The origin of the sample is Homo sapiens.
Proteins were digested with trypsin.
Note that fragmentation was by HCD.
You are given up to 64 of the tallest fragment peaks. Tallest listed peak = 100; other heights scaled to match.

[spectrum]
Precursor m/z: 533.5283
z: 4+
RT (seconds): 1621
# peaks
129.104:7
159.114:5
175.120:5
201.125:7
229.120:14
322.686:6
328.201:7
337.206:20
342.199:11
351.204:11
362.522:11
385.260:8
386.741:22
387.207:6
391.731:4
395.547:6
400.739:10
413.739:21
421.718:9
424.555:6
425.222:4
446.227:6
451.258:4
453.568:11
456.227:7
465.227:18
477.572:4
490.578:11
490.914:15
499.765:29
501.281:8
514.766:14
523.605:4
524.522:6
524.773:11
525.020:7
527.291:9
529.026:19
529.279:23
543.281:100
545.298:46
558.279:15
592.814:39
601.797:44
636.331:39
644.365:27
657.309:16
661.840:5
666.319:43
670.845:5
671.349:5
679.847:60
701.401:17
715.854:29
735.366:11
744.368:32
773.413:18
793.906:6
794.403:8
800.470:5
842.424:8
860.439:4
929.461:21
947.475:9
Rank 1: KTDTVVESSVSGDHSGTLRR (99%)
Modified residues: none; Chemical formula: C86H147N29O34; Calculated mass: 2130.0665 Da; Error: +8.2 ppm; Share of listed intensity explained: 63%; Backbone bonds with an ion: 10 of 19; From protein: Rho guanine nucleotide exchange factor 38 (ARHGEF38, Q9NXL2); Protein positions: 33-52; Organism: Homo sapiens
Peak assignments: 175.120 -> y1 | 201.125 -> internal TV | 229.120 -> internal VE | 322.686 -> b6++ | 362.522 -> y10+++ | 387.207 -> b7++ | 395.547 -> y11+++ | 413.739 -> y7++ | 421.718 -> b8-H2O++ | 424.555 -> y12+++ | 446.227 -> b4 | 453.568 -> y13+++ | 499.765 -> y9++ | 514.766 -> b10-H2O++ | 527.291 -> b5-H2O | 529.026 -> p-H2O++++ | 529.279 -> p-H2O++++ M+1 | 543.281 -> y10++ | 545.298 -> b5 | 592.814 -> y11++ | 636.331 -> y12++ | 644.365 -> b6 | 670.845 -> y13-H2O++ | 671.349 -> y13-H2O++ M+1 | 679.847 -> y13++ | 735.366 -> y14-H2O++ | 744.368 -> y14++ | 773.413 -> b7 | 793.906 -> y15++ | 794.403 -> y15++ M+1 | 842.424 -> b8-H2O | 860.439 -> b8 | 929.461 -> b9-H2O | 947.475 -> b9